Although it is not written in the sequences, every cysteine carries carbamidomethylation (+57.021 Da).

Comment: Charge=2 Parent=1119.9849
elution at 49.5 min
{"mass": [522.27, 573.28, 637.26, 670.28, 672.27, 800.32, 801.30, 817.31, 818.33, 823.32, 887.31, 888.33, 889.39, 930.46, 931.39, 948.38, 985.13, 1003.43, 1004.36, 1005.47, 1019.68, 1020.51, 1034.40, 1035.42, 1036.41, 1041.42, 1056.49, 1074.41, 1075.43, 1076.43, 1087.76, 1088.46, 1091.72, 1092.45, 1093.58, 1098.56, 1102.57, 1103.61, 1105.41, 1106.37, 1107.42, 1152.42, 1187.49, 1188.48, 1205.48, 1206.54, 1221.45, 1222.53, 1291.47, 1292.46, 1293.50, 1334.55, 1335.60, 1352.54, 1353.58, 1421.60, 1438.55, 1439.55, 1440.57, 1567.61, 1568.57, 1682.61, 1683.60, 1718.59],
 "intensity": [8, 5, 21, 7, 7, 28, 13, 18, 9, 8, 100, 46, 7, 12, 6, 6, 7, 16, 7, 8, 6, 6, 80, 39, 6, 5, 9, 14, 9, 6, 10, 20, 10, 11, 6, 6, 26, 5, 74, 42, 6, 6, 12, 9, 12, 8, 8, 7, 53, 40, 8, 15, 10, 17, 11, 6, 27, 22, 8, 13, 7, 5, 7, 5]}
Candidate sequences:
  LSIDQDEFWAFSYDEM(ox)AR - 0.99
PTMs: oxidation on M16
Molecular formula: C100H139N23O34S
Monoisotopic mass: 2237.9576 Da
Matched intensity: 69%
Backbone bonds with an ion: 10 of 17
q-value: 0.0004
Measured neutral mass: 2237.955 Da
Peptide ends: one end was not made by the enzyme
Stretches of unproven order: L1-Q5, E15-R18
Annotation: 522.27 (y4) | 637.26 (y5) | 800.32 (y6) | 887.31 (y7) | 1034.40 (y8) | 1105.41 (y9) | 1291.47 (y10) | 1438.55 (y11) | 1567.61 (y12) | 1682.61 (y13) | 672.27 (b6) | 801.30 (b7) | 948.38 (b8) | 1205.48 (b10) | 1352.54 (b11) | 1088.46 (y9-NH3) | 930.46 (b8-H2O) | 1187.49 (b10-H2O) | 1334.55 (b11-H2O) | 888.33 (y7 13C) | 1035.42 (y8 13C) | 1106.37 (y9 13C) | 1206.54 (b10 13C) | 1292.46 (y10 13C) | 1335.60 (b11-H2O 13C) | 1353.58 (b11 13C) | 1568.57 (y12 13C)

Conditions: Sample details: run type: standard; material: synthetic tryptic peptide pool. Measured on Orbitrap Fusion ETD (CID). Fragment tolerance: 0.5 m/z. Sample: chemically synthesised peptides.